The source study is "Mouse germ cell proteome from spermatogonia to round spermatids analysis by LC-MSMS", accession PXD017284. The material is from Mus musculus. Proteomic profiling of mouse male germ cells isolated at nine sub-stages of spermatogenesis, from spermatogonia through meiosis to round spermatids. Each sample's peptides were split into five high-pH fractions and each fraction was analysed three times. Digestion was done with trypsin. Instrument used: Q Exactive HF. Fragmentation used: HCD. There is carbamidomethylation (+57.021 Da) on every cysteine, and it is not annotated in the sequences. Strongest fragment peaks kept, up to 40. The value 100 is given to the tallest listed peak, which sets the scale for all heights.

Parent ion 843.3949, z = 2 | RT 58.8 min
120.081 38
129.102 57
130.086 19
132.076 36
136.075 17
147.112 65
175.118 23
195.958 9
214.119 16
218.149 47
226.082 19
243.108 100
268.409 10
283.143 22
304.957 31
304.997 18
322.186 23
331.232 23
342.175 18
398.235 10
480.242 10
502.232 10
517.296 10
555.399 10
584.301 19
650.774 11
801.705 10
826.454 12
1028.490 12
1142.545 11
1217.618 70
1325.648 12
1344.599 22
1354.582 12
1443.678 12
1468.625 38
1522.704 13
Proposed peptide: NQVAMNPTNTIFDAK plus a sodium ion in place of a proton (+21.982 Da), site not determined (strong, 90%)
Measured neutral mass: 1684.775 Da
Explained peaks:
mz,ion
243.108,b(2)
147.112,y(1)
129.102,y(1)-H2O
218.149,y(2)
120.081,immonium F
1468.625,b(13)
1344.599,y(12)
130.086,y(1)-NH3
226.082,b(2)-NH3
342.175,b(3)
1443.678,y(13)
1028.490,y(9)
1142.545,y(10)
502.232,y(4)